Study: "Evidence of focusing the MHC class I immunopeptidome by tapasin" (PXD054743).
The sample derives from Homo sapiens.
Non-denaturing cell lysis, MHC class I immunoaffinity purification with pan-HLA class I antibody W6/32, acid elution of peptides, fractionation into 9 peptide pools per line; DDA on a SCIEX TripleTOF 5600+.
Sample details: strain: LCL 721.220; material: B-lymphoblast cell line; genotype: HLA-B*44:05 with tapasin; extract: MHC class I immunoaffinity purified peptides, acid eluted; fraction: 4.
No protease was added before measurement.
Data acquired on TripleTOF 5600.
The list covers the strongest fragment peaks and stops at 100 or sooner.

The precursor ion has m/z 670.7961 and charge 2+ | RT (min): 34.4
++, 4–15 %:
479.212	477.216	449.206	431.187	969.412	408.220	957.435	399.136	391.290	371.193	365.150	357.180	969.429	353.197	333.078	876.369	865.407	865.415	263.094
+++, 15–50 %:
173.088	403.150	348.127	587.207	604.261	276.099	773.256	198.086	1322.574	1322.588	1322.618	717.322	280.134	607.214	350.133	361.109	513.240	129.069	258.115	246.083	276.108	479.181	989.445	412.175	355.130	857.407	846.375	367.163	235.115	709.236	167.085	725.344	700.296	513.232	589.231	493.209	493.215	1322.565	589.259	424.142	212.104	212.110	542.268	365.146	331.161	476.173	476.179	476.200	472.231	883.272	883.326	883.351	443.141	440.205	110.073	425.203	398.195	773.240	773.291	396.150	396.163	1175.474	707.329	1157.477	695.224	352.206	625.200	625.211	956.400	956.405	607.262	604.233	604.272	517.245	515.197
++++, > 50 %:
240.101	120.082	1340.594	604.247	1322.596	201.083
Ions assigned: F immonium (120.082), b2 (201.083), b3 (348.127), b5-NH3 (587.207), b6 (717.322), y2 (280.134), y3-NH3 (350.133), b7 (846.375), y3 (367.163), b6-NH3 (700.296), b4 (476.179), b10-H2O (1157.477), b8-H2O (956.405), b5 (604.233), y4-H2O (477.216), y7 (865.407)
Proposed peptide: AEM(+15.99)QQIEQSNF
Match confidence: very high, 99%
Formula: C55H85N15O22S
Precursor error: +4.6 ppm
Intensity explained: 19%
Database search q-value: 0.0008
Protein: Peroxisomal targeting signal 1 receptor (PEX5, P50542)
Residues: 89-99
Protein's organism: Homo sapiens